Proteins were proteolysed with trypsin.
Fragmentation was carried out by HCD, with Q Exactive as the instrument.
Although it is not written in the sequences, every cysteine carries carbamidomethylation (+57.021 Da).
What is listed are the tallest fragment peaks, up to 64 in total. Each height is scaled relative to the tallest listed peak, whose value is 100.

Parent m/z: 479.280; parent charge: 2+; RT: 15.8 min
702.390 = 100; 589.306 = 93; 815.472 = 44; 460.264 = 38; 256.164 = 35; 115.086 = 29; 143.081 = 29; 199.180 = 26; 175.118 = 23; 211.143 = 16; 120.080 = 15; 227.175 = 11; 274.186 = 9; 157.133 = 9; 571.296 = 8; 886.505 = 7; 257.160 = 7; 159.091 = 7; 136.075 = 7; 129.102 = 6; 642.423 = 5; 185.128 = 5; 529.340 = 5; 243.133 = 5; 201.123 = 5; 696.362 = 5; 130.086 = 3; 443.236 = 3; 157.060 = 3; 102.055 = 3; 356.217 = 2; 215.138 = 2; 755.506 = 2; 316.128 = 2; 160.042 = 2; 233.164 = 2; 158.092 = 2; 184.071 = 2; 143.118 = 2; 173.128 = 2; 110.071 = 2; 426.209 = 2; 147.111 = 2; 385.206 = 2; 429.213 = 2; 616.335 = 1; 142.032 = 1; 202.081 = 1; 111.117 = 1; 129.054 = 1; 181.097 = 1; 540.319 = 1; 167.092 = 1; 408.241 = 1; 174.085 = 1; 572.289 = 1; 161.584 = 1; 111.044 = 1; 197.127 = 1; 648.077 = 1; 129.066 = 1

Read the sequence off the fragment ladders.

The precursor appears at m/z 479.280 with charge 2+; its neutral mass is 956.545 Da.

y series (read from the C-terminus; start 19.018, water plus a proton):
y1 175.118: +156.100 = R
y2 274.186: +99.068 = V
y3 460.264: +186.078 = W
y4 589.306: +129.042 = E
y5 702.390: +113.084 = L/I
y6 815.472: +113.082 = L/I
y7 886.505: +71.033 = A
What remains between the final y ion and the whole peptide (MH+)? 71.05 = A

b ladder from the N-terminus, baseline proton = 1.007:
b2 143.081: +142.074 = perhaps A + A
b3 256.164: +113.083 = L/I

Matched peptide: AALLEWVR. Calculated mass: 956.544 Da. These steps cannot tell L from I.

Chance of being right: 99%
Fragment annotation: y1 (175.118); y2 (274.186); y3 (460.264); y4 (589.306); y5 (702.390); y6 (815.472); y6(2+) (408.241); y7 (886.505); b2 (143.081); b3 (256.164); y1-NH3 (158.092); y2-NH3 (257.160); y3-NH3 (443.236); y4-H2O (571.296); a2 (115.086); int. AL-CO (157.133); int. AL (185.128); int. LL-CO (199.180); int. LE-CO (215.138); int. LL (227.175); int. LE (243.133); int. EW (316.128); int. LLE (356.217); int. LEW (429.213); immonium E (102.055); immonium W (159.091)